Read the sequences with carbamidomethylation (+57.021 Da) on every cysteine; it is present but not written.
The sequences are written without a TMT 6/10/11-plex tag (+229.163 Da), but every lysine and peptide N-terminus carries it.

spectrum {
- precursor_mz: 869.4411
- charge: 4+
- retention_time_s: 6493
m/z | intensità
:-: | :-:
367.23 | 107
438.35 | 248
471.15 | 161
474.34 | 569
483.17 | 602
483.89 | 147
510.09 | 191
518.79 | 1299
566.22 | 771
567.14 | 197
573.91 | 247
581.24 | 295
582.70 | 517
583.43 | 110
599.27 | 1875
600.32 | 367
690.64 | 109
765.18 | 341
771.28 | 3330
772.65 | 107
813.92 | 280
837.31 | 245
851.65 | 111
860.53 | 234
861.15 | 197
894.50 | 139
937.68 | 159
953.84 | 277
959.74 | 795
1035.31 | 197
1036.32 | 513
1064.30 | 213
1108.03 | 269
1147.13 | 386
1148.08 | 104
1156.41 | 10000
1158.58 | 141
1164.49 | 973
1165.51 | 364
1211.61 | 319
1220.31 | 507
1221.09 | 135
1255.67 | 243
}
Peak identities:
y17++ 1064.30
y19++ +PS 1156.41
y19+++ 771.28
y20++ +Q 1220.31
y20+++ 813.92
y21++ +A 1255.67
b4+ 599.27
b9+ 1036.32
b9++ 518.79
b10+ +Q 1164.49
y19-H2O++ 1147.13
b4-H2O+ 581.24
b4+ iso1 600.32
b10+ iso1 1165.51
Candidate sequences:
#1 GPSQPPTAAQPSGPVNMEETRPEGGYFSK [probable, 90%]
PTMs: only the fixed ones | Protein: PALM2-AKAP2 fusion protein (Pakap, O54931) | Position in protein: 871-899 | Protein's organism: Mus musculus | Order not fixed by the main ion series: G1-Q4, P5-A8, P11-S12, G13-K29

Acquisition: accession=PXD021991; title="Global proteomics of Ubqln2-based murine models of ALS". Species listed for the study: Homo sapiens and Mus musculus. The sample: material: hippocampus; tmt channels: Ubqln2 knockout and wild type littermates mixed; method: TMT10-plex SPS-MS3, Orbitrap Fusion; fraction: 3. Protease for the digest: trypsin. Fragmentation was done with CID. Fragments were measured at unit resolution, so match them within 0.5 m/z.